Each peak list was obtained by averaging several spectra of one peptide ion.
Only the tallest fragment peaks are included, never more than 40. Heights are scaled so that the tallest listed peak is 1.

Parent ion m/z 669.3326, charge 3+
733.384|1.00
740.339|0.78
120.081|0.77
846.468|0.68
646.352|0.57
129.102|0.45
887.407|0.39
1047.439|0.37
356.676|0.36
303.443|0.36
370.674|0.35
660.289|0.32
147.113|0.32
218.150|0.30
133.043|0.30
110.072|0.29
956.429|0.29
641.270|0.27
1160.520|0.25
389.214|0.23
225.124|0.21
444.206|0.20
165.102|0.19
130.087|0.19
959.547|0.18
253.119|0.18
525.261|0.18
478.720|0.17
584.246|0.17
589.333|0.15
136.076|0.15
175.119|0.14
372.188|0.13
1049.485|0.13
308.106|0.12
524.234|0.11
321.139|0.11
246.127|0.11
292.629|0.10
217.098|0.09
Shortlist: {"HADLM(+15.99)GVFC(+57.02)ILSGSLNQK": 0.99}
Mods: oxidation on M5 and carbamidomethylation on C9 | Calculated monoisotopic mass: 2004.9761 Da | Matched intensity: 72% | Protein: Phosphoserine phosphatase (serB, P0AGB0) | Stretches of unproven order: H1-M5, S14-L15, N16-Q17
Assigned peaks: 733.38 y(7); 740.34 b(7); 120.08 immonium F; 846.47 y(8); 646.35 y(6); 129.10 y(1)-H2O; 887.41 b(8); 1047.44 b(9); 370.67 b(7) 2+; 147.11 y(1); 133.04 immonium C(cam); 110.07 immonium H; 641.27 b(6); 1160.52 b(10); 389.21 y(3); 444.21 b(8) 2+; 130.09 y(1)-NH3; 959.55 y(9); 584.25 b(5); 589.33 y(5); 372.19 y(3)-NH3; 308.11 int FC(+57.02); 321.14 b(6) 2+; 292.63 b(5) 2+

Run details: The sample material stems from Escherichia coli. Frag. method: HCD.